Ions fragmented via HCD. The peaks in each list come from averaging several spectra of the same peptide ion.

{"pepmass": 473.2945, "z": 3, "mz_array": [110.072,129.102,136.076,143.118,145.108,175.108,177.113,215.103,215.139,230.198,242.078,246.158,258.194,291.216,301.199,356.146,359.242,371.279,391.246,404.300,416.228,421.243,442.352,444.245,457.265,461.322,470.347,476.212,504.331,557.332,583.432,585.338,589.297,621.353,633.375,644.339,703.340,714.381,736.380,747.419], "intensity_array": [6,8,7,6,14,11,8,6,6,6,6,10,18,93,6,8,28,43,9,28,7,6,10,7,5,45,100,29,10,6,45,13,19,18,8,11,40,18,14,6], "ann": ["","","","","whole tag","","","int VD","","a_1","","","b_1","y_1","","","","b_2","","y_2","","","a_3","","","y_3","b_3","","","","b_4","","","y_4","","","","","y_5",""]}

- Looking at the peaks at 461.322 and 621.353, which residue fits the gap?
  The residue mass of cysteine (C) with carbamidomethylation is 160.031, which matches the gap of 160.031.

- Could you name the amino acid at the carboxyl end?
  K (lysine).

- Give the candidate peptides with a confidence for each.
  1) (itraq4)-IIVIVDC(cam)GIK(itraq4)	secure

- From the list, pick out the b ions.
  b1, b2, b3 and b4.

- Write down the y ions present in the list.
  y1, y2, y3, y4 and y5.

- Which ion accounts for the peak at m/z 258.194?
  The ion b_1 gives the peak at m/z 258.194; it corresponds to the first residue (I), charge 1+.